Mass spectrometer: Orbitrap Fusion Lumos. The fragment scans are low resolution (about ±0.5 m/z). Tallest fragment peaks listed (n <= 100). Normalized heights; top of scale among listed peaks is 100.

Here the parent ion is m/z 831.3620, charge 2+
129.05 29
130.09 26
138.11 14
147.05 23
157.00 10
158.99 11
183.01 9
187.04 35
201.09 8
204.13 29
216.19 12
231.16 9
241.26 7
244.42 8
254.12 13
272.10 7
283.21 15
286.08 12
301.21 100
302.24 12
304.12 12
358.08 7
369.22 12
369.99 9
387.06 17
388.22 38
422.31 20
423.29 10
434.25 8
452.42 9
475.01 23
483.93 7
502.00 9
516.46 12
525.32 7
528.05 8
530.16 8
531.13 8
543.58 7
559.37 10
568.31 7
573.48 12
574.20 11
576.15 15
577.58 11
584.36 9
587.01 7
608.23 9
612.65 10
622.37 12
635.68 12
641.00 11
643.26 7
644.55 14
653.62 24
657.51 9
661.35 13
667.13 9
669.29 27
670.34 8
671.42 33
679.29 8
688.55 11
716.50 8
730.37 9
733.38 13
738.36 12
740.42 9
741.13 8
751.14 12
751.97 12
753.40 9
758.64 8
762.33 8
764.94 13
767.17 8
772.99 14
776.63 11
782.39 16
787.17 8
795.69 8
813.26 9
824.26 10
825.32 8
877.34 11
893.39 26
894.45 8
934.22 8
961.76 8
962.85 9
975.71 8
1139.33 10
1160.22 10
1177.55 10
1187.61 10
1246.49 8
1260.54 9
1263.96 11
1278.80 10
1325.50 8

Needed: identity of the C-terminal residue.
Residue: lysine (K).

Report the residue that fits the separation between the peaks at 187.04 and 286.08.
Delta = 99.04; match: valine (V) (residue mass 99.07).

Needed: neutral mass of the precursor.
1660.709 Da, where the mass equals 2 times (m/z − 1.00728).

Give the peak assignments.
{"147.05": "y1 +K", "204.13": "y2 +G", "301.21": "y3 +P", "388.22": "y4 +S", "671.42": "y7 +PVS", "738.36": "y14²⁺", "187.04": "b2 +DA", "286.08": "b3 +V", "387.06": "b4 +T", "824.26": "b8", "129.05": "y1-H2O", "283.21": "y3-H2O", "740.42": "y8-H3PO4", "877.34": "y9-H3PO4", "1177.55": "y12-H3PO4", "369.22": "b4-H2O", "669.29": "b7-H2O", "893.39": "b9-H3PO4", "158.99": "a2", "574.20": "y6 or y11²⁺", "782.39": "precursor-H3PO4²⁺", "894.45": "b9-H3PO4 iso1"}

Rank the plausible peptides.
DAVTEGNHS(ph)PVSSPGK [90%]

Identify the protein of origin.
A-kinase anchor protein SPHKAP (Sphkap, Q6NSW3), residues 1361 to 1376.

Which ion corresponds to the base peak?
At m/z 301.21 the ion is y3, which denotes the last 3 residues (PGK), charge 1+.